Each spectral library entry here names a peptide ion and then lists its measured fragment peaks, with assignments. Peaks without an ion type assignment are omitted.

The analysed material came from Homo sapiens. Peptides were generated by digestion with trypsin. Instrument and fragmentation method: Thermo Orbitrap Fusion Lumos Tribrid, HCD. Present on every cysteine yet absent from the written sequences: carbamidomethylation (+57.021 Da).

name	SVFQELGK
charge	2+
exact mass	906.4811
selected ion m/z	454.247
m/z	intensidad	asignación
84.044	54	imm(E-18)
84.081	107	imm(K-17)
86.096	349	imm(L/I)
101.071	30	imm(Q)
102.055	23	imm(E)
120.080	526	imm(F)
129.102	153	y1-18
130.086	52	y1-17
147.113	87	y1
159.113	999	a2
169.096	39	b2-18
186.123	35	y2-18
187.108	121	b2
204.134	120	y2
258.108	33	int(QE)
276.135	180	int(FQ)
317.218	111	y3
405.178	178	int(FQE)
428.251	59	y4-18
446.262	95	y4
556.308	33	y5-18
557.296	72	y5-17
574.322	56	y5
721.389	68	y6
//
Conf.: 99%

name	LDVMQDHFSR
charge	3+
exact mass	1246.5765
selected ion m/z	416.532
m/z	intensidad	asignación
101.071	108	imm(Q)
104.053	328	imm(M)
110.071	357	imm(H)
120.081	203	imm(F)
175.119	508	y1
187.107	842	int(DV-28)
201.123	261	a2
215.101	144	int(DV)
229.119	189	b2
244.093	72	int(QD)
253.093	129	int(DH)
262.150	184	y2
273.644	117	y4^2
285.133	138	int(HF)
386.178	90	y6-18^2
386.673	178	y6-17^2
400.161	75	int(DHF)
409.219	318	y3
460.704	146	y7^2
546.279	999	y4
644.284	93	y5-17
661.307	435	y5
772.340	128	y6-17
789.364	377	y6
920.396	133	y7
//
Conf.: 99%

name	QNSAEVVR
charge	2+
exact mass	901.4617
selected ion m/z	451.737
m/z	intensidad	asignación
84.044	801	imm(E-18)
87.055	321	imm(N)
101.071	226	a1
102.055	239	imm(E)
158.092	206	y1-17
175.119	999	y1
225.098	196	b2-18
226.082	235	b2-17
257.161	294	y2-17
274.187	490	y2
313.115	134	b3-17
373.257	502	y3
442.733	103	parent-18^2
502.299	503	y4
573.336	234	y5
660.367	285	y6
//
Conf.: 99%

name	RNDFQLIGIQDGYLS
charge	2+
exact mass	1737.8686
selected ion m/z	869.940
m/z	intensidad	asignación
101.070	80	imm(Q)
120.081	459	imm(F)
136.076	999	imm(Y)
201.123	138	y2-18
242.150	78	int(QL)
244.093	272	int(QD)
301.115	186	int(QDG)
336.119	136	int(DGY)
386.178	236	b3
414.200	79	int(GIQD)
533.246	138	b4
633.312	96	a5
661.305	398	b5
746.395	470	a6
774.388	608	b6
859.479	731	a7
887.472	803	b7
944.493	719	b8
1029.582	486	a9
1057.583	390	b9
1300.664	201	b11
1357.688	313	b12
//
Conf.: 99%

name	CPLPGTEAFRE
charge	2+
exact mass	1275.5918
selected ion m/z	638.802
m/z	intensidad	asignación
120.080	99	imm(F)
133.042	81	a1
230.095	85	a2
240.079	46	b2-18
258.090	139	b2
353.164	57	b3-18
371.174	869	b3
444.714	76	y8-18^2
453.720	190	y8^2
522.267	97	y4
651.313	48	y5
752.356	61	y6
809.377	182	y7
889.412	68	y8-17
906.431	999	y8
1019.511	71	y9
//
Conf.: 99%